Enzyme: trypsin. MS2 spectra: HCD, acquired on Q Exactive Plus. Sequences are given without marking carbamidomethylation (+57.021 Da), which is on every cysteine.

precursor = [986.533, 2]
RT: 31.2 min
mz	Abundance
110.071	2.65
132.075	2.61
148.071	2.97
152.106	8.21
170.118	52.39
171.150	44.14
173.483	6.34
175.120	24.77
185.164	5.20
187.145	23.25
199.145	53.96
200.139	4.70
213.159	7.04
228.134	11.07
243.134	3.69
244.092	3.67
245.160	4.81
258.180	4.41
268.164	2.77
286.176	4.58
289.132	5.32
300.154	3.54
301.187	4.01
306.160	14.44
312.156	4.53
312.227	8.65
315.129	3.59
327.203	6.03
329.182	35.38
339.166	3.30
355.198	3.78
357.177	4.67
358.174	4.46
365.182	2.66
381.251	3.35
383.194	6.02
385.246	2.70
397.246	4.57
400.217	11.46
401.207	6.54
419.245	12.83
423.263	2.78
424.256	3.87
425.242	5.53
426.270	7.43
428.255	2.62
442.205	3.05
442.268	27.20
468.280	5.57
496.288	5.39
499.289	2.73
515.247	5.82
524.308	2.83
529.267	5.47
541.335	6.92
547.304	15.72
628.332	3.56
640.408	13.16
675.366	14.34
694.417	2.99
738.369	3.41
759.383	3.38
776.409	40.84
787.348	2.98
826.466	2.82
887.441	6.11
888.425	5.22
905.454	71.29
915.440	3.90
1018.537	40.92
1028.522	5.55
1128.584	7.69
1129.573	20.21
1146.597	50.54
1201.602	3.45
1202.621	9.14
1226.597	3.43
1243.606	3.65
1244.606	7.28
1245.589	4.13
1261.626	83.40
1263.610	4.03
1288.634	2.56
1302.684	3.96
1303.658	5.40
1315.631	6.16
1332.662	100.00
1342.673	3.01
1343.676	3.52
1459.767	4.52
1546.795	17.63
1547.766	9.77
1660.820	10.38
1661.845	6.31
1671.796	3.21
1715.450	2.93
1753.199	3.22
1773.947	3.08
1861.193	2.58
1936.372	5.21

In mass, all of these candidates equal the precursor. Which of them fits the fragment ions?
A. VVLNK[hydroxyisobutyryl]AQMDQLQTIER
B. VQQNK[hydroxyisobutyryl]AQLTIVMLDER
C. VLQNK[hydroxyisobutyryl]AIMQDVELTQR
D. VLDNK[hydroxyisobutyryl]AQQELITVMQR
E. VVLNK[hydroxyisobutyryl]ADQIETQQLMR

The answer is E, VVLNK[hydroxyisobutyryl]ADQIETQQLMR.

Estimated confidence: 0.90
Fragment ions:
171.150  a2+
175.120  y1+
185.164  int(VL-CO)
199.145  b2+
200.139  int(LN-CO)
213.159  int(VL)
228.134  int(LN)
243.134  int(IE)
244.092  int(DQ)
258.180  int(K[hydroxyisobutyryl]A-CO)
286.176  int(K[hydroxyisobutyryl]A)
289.132  y2-NH3+
301.187  int(NK[hydroxyisobutyryl]-CO)
306.160  y2+
312.227  b3+
315.129  int(ADQ)
327.203  int(VLN)
329.182  int(NK[hydroxyisobutyryl])
357.177  int(DQI)
358.174  int(TQQ)
400.217  int(NK[hydroxyisobutyryl]A)
401.207  int(K[hydroxyisobutyryl]AD)
419.245  y3+
426.270  b4+
442.268  int(LNK[hydroxyisobutyryl])
515.247  int(NK[hydroxyisobutyryl]AD)
529.267  int(K[hydroxyisobutyryl]ADQ)
541.335  int(VLNK[hydroxyisobutyryl])
547.304  y4+
640.408  b5+
675.366  y5+
694.417  b6-NH3+
759.383  y6-NH3+
776.409  y6+
826.466  b7+
887.441  y7-H2O+
888.425  y7-NH3+
905.454  y7+
1018.537  y8+
1128.584  y9-H2O+
1129.573  y9-NH3+
1146.597  y9+
1243.606  y10-H2O+
1244.606  y10-NH3+
1261.626  y10+
1315.631  y11-NH3+
1332.662  y11+
1546.795  y12+